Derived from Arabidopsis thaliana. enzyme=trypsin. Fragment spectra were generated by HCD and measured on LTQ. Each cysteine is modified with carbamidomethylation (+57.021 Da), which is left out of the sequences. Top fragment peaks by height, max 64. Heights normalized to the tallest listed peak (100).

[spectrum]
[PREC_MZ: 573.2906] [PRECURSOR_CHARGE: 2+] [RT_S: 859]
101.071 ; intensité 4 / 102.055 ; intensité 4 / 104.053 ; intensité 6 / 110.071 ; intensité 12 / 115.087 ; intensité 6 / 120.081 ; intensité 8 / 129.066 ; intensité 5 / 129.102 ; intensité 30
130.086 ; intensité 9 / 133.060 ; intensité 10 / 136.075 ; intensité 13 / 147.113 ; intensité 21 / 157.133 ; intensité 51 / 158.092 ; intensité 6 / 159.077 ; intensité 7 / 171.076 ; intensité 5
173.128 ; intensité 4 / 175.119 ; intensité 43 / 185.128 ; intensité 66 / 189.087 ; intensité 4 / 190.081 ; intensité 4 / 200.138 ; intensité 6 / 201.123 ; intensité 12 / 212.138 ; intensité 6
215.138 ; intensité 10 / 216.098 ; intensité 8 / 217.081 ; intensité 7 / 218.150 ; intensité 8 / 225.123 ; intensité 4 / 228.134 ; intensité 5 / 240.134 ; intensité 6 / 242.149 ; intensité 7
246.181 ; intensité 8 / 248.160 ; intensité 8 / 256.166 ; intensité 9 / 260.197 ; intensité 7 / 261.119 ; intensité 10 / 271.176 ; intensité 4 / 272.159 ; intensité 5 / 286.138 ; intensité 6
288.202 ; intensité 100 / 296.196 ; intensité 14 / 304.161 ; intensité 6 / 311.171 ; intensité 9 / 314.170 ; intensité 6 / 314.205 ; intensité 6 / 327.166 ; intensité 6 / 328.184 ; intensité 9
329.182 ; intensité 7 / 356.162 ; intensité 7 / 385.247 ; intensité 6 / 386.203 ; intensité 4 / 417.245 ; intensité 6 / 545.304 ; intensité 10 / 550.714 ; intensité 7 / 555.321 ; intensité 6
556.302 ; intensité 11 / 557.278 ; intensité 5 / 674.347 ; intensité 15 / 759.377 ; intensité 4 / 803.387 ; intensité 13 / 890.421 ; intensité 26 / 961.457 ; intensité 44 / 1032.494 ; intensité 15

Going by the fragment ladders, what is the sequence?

Precursor record: m/z 573.2906 | charge 2+ | neutral mass 1144.567 Da.

The y series is read from the C-terminus and starts from water plus a proton (19.018):
y1 175.119: +156.101 = R
y2 304.161: +129.042 = E
y3 417.245: +113.084 = L/I
y4 545.304: +128.059 = Q
y5 674.347: +129.043 = E
y6 803.387: +129.040 = E
y7 890.421: +87.034 = S
y8 961.457: +71.036 = A
y9 1032.494: +71.037 = A
The whole peptide (MH+) lies 113.08 above the last y ion, matching L/I

b ladder as read from the N-terminus, with a proton (1.007) as the base:
b2 185.128: +184.121 = a gap (could be A + L/I, in either order)
b3 256.166: +71.038 = A

Match: LAASEEQLER, calculated mass 1144.572 Da. Telling L from I takes more than these masses.

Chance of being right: 99%
Peak identities: y1 175.119, y2 304.161, y3 417.245, y4 545.304, y5 674.347, y6 803.387, y7 890.421, y8 961.457, y9 1032.494, b2 185.128, b3 256.166, y1-NH3 158.092, a2 157.133, imm(Q) 101.071, imm(E) 102.055